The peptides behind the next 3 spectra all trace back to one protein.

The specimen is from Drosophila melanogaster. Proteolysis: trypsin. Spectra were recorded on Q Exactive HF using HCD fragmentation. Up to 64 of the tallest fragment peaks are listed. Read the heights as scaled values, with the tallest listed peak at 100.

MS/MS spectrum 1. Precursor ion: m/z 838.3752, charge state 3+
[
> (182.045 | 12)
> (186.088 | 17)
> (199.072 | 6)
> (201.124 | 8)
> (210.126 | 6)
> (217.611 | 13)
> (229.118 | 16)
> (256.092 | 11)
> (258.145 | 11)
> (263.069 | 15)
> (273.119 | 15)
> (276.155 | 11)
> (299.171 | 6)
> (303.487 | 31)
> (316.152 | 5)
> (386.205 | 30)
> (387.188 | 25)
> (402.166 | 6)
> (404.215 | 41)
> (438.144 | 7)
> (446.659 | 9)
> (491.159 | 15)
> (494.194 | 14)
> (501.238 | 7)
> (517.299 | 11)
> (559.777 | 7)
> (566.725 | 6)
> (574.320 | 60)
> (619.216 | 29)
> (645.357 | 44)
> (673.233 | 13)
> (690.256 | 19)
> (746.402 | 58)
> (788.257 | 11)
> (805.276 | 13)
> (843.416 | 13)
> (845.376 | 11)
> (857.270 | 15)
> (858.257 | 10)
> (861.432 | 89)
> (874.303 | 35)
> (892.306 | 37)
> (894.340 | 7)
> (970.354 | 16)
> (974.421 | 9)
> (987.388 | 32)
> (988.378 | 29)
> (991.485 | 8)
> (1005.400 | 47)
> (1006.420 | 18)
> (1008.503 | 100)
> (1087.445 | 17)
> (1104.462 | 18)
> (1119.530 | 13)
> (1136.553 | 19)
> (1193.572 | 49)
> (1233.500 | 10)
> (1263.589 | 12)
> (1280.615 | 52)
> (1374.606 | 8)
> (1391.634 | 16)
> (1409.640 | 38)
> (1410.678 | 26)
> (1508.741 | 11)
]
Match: DM(+15.99)NNQADSLVESGQFDTAGIQEK (99%)
Matched peaks: 186.09 [internal GQ], 199.07 [b(2)-64], 201.12 [internal SL], 229.12 [internal VE], 258.15 [y(2)-18], 263.07 [b(2)], 273.12 [internal SGQ], 276.16 [y(2)], 299.17 [internal GIQ], 316.15 [internal DSL], 386.21 [y(3)-18], 387.19 [y(3)-17], 404.22 [y(3)], 491.16 [b(4)], 517.30 [y(4)], 559.78 [y(10)-18^2], 574.32 [y(5)], 619.22 [b(5)], 645.36 [y(6)], 673.23 [b(6)-17], 690.26 [b(6)], 746.40 [y(7)], 788.26 [b(7)-17], 805.28 [b(7)], 843.42 [y(8)-18], 861.43 [y(8)], 874.30 [b(8)-18], 892.31 [b(8)], 987.39 [b(9)-18], 988.38 [b(9)-17], 991.49 [y(9)-17], 1005.40 [b(9)], 1008.50 [y(9)], 1087.45 [b(10)-17], 1104.46 [b(10)], 1119.53 [y(10)-17], 1136.55 [y(10)], 1193.57 [y(11)], 1233.50 [b(11)], 1263.59 [y(12)-17], 1280.62 [y(12)], 1391.63 [y(13)-18], 1409.64 [y(13)], 1508.74 [y(14)]

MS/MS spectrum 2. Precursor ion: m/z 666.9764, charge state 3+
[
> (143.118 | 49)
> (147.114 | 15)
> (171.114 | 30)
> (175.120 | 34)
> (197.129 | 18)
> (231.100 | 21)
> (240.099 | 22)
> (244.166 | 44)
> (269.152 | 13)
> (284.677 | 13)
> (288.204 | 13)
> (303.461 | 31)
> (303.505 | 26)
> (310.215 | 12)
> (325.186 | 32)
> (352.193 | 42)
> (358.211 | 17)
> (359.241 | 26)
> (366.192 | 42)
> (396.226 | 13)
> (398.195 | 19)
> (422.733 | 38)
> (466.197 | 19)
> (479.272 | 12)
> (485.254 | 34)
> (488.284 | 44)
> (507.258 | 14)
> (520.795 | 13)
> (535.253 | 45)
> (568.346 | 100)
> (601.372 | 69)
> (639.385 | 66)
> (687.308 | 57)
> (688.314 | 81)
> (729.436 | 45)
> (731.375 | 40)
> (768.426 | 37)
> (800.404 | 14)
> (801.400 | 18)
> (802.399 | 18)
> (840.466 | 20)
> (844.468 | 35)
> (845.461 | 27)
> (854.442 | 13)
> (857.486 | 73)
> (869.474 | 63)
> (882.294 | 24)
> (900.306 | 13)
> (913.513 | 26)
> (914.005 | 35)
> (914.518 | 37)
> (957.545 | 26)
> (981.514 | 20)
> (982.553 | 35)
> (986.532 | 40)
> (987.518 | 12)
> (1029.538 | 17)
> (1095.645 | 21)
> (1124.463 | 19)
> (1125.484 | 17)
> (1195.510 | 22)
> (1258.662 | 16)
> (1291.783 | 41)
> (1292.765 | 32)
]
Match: TSM(+15.99)M(+15.99)EGSGSLEQQLEALR (99%)
Matched peaks: 175.12 [y(1)], 288.20 [y(2)], 359.24 [y(3)], 485.25 [y(8)-17^2], 488.28 [y(4)], 601.37 [y(5)], 729.44 [y(6)], 840.47 [y(7)-17], 857.49 [y(7)], 882.29 [b(9)-18], 900.31 [b(9)], 986.53 [y(8)]

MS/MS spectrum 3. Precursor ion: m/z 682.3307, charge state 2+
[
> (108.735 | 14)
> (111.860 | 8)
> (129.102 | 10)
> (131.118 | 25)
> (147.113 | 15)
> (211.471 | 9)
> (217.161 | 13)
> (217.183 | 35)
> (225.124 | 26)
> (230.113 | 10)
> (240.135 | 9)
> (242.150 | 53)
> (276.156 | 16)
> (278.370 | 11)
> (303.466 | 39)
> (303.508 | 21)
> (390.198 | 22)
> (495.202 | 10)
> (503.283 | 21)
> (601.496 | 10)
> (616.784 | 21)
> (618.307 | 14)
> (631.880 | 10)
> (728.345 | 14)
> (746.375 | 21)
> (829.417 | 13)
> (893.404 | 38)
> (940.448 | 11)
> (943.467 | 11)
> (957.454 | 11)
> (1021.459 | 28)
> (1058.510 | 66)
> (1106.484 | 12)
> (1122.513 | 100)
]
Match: IQTQM(+15.99)QDLNEK (99%)
Matched peaks: 129.10 [y(1)-18], 147.11 [y(1)], 225.12 [b(2)-17], 230.11 [internal QT], 242.15 [b(2)], 276.16 [y(2)], 390.20 [y(3)], 503.28 [y(4)], 616.78 [y(10)-18^2], 618.31 [y(5)], 728.35 [b(6)-18], 746.38 [y(6)], 893.40 [y(7)], 1021.46 [y(8)], 1058.51 [y(9)-64], 1122.51 [y(9)]

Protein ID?
Spectrin alpha chain (alpha-Spec, P13395).